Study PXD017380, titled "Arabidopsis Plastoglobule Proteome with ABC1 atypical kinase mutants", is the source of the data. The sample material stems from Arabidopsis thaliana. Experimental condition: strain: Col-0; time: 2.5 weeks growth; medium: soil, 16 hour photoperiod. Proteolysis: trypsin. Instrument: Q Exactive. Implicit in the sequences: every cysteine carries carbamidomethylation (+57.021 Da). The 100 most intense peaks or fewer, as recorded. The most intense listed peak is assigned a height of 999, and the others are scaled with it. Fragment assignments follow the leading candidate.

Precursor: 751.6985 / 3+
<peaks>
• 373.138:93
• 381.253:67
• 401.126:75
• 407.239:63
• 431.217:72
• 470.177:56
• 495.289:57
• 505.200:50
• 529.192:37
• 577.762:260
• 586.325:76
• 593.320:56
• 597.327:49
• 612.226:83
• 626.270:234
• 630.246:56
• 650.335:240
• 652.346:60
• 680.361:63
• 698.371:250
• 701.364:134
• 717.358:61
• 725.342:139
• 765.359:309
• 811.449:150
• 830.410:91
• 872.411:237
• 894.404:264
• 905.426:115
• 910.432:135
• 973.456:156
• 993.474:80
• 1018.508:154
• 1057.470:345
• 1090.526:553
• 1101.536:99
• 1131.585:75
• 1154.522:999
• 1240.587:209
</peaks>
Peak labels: y3 at 407.239; y4 at 593.320; y5 at 650.335; y6 at 765.359; y7 at 894.404; y8 at 1057.470; y9 at 1154.522; y9++ at 577.762; b4 at 431.217; b7 at 698.371; b8 at 811.449; y6-CH4SO at 701.364; y7-CH4SO at 830.410; y8-CH4SO at 993.474; y9-CH4SO at 1090.526; b7-H2O at 680.361; internal PGLI at 381.253
Possible sequences:
1. LTESPGLINSSPYEDGWM(+15.99)IK (near certain, 99%)
Modifications: oxidation on M18
Molecular formula: C100H153N23O34S
Theoretical neutral mass: 2252.0671 Da
Bond coverage: 10 of 19
Residues the ladder does not order: L1-S4, P5-L7, N9-S11, M18-K20